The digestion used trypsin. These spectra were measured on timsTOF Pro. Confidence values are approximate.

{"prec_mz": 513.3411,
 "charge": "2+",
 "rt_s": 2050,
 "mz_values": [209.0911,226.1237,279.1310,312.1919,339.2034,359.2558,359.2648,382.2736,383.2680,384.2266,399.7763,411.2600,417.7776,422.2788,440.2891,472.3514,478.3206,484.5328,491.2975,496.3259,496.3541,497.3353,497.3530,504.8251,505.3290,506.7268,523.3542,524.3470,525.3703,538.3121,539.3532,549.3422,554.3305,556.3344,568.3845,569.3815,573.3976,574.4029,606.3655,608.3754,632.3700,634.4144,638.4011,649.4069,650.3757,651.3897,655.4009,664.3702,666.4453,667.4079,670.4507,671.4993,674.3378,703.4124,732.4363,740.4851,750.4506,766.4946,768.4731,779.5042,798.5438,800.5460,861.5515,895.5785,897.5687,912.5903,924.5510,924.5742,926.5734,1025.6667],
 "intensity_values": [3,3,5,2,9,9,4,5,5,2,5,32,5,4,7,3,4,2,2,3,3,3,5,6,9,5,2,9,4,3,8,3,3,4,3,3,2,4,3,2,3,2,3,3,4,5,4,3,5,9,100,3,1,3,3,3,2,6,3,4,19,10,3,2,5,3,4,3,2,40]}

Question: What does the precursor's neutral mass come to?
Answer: 1024.668 Da = 2 × (m/z − 1.00728).

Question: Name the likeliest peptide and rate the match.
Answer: LNKPTIVLK
Confidence: 99%
Could also be: none found

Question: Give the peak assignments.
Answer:
359.2648 → y3
472.3514 → y4
573.3976 → y5
670.4507 → y6
798.5438 → y7
399.7763 → y7^2
912.5903 → y8
554.3305 → b5
667.4079 → b6
766.4946 → b7
440.2891 → b8^2
339.2034 → b3-NH3
649.4069 → b6-H2O
861.5515 → b8-H2O
504.8251 → parent-NH3^2
1025.6667 → parent
312.1919 → int(PTI)
411.2600 → int(PTIV)
524.3470 → int(PTIVL)

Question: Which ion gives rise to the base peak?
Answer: m/z 670.4507 is labelled y6, which refers to the last 6 residues (PTIVLK), charge 1+.

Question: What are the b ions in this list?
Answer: b5, b6, b7 and b8.

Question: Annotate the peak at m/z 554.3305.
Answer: Peak at m/z 554.3305, assigned b5: the first 5 residues (LNKPT), charge 1+.